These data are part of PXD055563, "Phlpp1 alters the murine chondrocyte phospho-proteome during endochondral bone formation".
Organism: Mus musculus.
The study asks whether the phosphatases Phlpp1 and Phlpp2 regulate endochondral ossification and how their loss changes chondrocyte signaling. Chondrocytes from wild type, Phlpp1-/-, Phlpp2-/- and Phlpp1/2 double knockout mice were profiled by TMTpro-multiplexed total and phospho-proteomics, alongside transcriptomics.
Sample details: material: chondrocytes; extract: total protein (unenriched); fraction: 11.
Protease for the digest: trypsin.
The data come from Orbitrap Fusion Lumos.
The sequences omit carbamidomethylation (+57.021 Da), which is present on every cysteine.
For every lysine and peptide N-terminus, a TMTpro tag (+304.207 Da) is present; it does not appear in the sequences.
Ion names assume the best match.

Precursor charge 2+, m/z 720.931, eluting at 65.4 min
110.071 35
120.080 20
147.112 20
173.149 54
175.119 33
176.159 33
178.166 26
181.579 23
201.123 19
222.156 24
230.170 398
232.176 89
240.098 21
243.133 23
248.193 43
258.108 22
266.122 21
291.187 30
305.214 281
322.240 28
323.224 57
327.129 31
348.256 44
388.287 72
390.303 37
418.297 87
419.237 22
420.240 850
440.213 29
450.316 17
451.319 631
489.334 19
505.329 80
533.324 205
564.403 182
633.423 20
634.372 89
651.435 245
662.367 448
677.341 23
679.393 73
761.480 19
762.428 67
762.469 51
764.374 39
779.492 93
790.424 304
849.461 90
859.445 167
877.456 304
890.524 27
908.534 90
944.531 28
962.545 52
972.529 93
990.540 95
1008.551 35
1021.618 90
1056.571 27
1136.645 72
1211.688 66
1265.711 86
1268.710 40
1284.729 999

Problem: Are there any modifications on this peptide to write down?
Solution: No modifications to list.

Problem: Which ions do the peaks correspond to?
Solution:
m/z 201.12: int(SI)
m/z 240.10: int(EQ-H2O)
m/z 243.13: int(IE)
m/z 258.11: int(EQ)
m/z 305.21: cleaved tag
m/z 420.24: b1
m/z 451.32: y1
m/z 505.33: a2
m/z 533.32: b2
m/z 564.40: y2
m/z 633.42: y3-H2O
m/z 634.37: a3
m/z 651.44: y3
m/z 662.37: b3
m/z 761.48: y4-H2O
m/z 762.43: a4
m/z 762.47: y4-NH3
m/z 779.49: y4
m/z 790.42: b4
m/z 849.46: a5
m/z 859.45: b5-H2O
m/z 877.46: b5
m/z 890.52: y5-H2O
m/z 908.53: y5
m/z 962.55: a6
m/z 972.53: b6-H2O
m/z 990.54: b6
m/z 1021.62: y6

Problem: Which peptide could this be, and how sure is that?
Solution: DIEQSIK (99%)

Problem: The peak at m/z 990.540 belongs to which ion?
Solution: What appears at m/z 990.540 is b6, namely the first 6 residues (DIEQSI), charge 1+.

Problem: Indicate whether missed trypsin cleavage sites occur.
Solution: None.

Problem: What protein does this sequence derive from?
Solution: Annexin A4 (Anxa4, P97429), residues 219 to 225.